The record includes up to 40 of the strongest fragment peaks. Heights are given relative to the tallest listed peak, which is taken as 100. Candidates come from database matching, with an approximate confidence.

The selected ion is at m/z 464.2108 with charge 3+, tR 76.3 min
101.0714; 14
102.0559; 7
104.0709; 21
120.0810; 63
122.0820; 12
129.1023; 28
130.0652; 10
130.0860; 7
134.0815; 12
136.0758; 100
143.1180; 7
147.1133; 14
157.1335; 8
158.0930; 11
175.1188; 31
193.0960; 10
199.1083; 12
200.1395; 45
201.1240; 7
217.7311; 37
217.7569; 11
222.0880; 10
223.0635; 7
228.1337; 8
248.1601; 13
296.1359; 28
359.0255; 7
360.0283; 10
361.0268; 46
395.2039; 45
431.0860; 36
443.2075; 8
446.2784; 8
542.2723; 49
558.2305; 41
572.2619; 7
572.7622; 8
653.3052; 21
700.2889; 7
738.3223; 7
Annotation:
immonium Q: 101.0714
immonium F: 120.0810
immonium Y: 136.0758
y1-NH3: 158.0930
y1: 175.1188
b2: 296.1359
y3: 395.2039
b3: 443.2075
y4: 542.2723
b4: 558.2305
y5-NH3: 653.3052
First choice: TH[Carbamidomethyl]FDYQFGYR
Confidence: low
Runners-up: [Carbamidomethyl]-THFDYQFGYR - very low
Same sequence; the site is what is uncertain.

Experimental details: The sample was prepared from Homo sapiens. Sample details: material: CD4+ T helper cells (TH0 culture); treatment: UV crosslinking; extract: oligo-dT RNA interactome capture eluate, RNase treated. Digestion protease: trypsin. Measured on Q Exactive HF (HCD).